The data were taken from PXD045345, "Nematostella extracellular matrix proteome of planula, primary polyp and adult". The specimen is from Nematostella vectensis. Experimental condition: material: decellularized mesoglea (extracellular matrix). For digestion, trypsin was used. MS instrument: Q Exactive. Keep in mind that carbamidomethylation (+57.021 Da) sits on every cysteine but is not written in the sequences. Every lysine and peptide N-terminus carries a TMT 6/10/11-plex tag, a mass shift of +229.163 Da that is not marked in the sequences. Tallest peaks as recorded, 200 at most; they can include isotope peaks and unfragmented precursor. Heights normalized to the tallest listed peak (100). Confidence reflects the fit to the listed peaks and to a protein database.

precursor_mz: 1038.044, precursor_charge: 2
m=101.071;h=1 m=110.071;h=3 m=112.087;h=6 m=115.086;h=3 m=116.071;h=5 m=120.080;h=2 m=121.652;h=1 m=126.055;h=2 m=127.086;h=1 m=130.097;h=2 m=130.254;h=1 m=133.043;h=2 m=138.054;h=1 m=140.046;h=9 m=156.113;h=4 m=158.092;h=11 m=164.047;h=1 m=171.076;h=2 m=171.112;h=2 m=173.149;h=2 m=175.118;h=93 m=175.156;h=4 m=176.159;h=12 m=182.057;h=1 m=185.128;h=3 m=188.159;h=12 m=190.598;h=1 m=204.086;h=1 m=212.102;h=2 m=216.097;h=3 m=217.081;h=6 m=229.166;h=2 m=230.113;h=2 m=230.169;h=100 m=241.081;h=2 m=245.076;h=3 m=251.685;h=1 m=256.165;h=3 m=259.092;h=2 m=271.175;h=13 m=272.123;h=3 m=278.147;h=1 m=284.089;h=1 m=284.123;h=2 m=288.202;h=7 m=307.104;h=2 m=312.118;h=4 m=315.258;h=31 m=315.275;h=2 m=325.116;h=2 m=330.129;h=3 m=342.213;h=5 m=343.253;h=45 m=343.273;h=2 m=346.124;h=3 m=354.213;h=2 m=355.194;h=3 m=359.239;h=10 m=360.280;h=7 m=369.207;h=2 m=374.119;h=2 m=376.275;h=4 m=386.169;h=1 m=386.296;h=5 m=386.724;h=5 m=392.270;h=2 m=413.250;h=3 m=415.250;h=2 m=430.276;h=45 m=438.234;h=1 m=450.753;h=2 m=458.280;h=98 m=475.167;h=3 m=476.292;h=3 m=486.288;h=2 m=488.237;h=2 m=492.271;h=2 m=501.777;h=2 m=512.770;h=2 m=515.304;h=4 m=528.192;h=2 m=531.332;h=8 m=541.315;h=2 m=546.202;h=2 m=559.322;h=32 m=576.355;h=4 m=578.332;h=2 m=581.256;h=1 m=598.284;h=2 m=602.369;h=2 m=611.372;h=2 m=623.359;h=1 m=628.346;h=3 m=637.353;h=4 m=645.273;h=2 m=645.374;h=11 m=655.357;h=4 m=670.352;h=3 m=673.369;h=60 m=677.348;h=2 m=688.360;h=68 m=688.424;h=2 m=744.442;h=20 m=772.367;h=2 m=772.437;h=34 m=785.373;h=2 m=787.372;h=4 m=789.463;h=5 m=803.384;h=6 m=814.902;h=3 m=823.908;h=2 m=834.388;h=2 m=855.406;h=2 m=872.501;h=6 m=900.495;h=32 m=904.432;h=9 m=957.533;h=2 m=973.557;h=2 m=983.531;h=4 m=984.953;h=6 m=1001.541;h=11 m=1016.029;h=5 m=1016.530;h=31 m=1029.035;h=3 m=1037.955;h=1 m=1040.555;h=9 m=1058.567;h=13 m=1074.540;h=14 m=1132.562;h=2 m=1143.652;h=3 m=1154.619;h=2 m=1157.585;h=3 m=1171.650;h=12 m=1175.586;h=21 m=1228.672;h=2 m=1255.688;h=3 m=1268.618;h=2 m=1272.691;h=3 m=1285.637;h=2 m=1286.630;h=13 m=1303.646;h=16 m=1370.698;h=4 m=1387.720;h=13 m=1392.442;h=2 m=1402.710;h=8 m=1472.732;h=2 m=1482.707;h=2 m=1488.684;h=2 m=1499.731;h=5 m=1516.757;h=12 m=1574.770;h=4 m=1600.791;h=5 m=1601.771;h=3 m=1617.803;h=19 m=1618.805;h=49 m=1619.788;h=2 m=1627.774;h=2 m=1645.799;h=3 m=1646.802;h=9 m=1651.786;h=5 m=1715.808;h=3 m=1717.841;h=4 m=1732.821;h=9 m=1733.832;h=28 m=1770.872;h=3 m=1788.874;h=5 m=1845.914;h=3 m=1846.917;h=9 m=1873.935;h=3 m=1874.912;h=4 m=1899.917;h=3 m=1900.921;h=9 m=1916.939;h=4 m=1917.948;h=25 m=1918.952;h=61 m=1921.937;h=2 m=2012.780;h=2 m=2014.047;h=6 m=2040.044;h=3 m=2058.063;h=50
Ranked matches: {"LDTNVQTGLTDEEAAIR": "99%"}
Modifications: only the fixed ones; Calculated mass: 2074.0745 Da; Intensity explained: 64%; Organism: Nematostella vectensis; Observed mass: 2074.073 Da
Fragment ions: 101.07 is Q immonium, 112.09 is R-NH3 immonium, 158.09 is y1-NH3, 171.11 is internal GL, 175.12 is y1, 185.13 is internal AI, 212.10 is internal QT-H2O, 216.10 is internal TN, 217.08 is internal DT, 230.11 is internal QT, 230.17 is intact tag, 241.08 is internal EE-H2O, 245.08 is internal DE, 256.17 is internal AAI, 259.09 is internal EE, 271.18 is y2-NH3, 272.12 is internal EAA, 288.20 is y2, 312.12 is internal EEA-H2O, 315.26 is a1, 330.13 is internal EEA, 342.21 is y3-NH3, 343.25 is b1, 346.12 is internal TDE, 359.24 is y3, 374.12 is internal DEE, 413.25 is y4-NH3, 430.28 is y4, 458.28 is b2, 475.17 is internal TDEE, 531.33 is a3, 541.32 is b3-H2O, 559.32 is b3, 645.37 is a4, 655.36 is b4-H2O, 670.35 is y6-H2O, 673.37 is b4, 688.36 is y6, 744.44 is a5, 772.44 is b5, 785.37 is y7-H2O, 803.38 is y7, 872.50 is a6, 900.50 is b6, 904.43 is y8, 983.53 is b7-H2O, 1001.54 is b7, 1029.04 is prec-H2O²⁺, 1040.56 is b8-H2O, 1058.57 is b8, 1074.54 is y10, 1143.65 is a9, 1154.62 is b9-NH3, 1171.65 is b9, 1175.59 is y11, 1272.69 is b10, 1285.64 is y12-H2O, 1303.65 is y12, 1370.70 is b11-NH3, 1387.72 is b11, 1402.71 is y13, 1499.73 is b12-NH3, 1516.76 is b12, 1617.80 is y15, 1645.80 is b13, 1715.81 is y16-NH3, 1732.82 is y16